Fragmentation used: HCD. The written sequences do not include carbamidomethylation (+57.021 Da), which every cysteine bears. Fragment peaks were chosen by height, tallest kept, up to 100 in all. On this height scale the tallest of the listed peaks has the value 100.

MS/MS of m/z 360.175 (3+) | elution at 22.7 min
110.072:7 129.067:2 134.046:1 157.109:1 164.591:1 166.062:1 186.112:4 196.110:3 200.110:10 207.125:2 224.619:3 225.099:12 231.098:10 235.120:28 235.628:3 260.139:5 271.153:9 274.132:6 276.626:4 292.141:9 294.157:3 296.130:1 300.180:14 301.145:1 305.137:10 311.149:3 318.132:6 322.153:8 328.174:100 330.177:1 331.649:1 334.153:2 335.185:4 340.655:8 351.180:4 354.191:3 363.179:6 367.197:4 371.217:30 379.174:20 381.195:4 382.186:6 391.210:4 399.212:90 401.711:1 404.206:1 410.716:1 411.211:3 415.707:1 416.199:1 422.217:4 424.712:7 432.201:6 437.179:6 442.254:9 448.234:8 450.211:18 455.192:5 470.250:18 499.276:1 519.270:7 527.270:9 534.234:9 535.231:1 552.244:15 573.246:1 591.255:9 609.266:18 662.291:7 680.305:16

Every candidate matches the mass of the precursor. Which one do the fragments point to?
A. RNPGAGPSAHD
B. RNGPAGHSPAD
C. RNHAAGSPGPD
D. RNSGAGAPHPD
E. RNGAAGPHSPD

Candidate E: RNGAAGPHSPD. A count of matched b and y ions gives 2 for A, 4 for B, 4 for C, 4 for D and 20 for E.

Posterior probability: 0.99
Annotated peaks:
immonium H	110.072
internal-GA	129.067
y1	134.046
b3^2	164.591
b4^2	200.110
internal-PH-CO	207.125
internal-HS	225.099
y2	231.098
internal-PH	235.120
b5^2	235.628
b2	271.153
y5^2	276.626
internal-GPH	292.141
y6-H2O^2	296.130
a3	300.180
y6^2	305.137
b3-NH3	311.149
y3	318.132
internal-PHS	322.153
b3	328.174
y7-H2O^2	331.649
y7^2	340.655
internal-AGPH	363.179
a4	371.217
internal-GPHS	379.174
b8^2	381.195
b4-NH3	382.186
b4	399.212
b9-H2O^2	415.707
b9-NH3^2	416.199
b9^2	424.712
y4-H2O	437.179
a5	442.254
y4	455.192
b5	470.250
a6	499.276
b6	527.270
y5-H2O	534.234
y5	552.244
y6-H2O	591.255
y6	609.266
y7-H2O	662.291
y7	680.305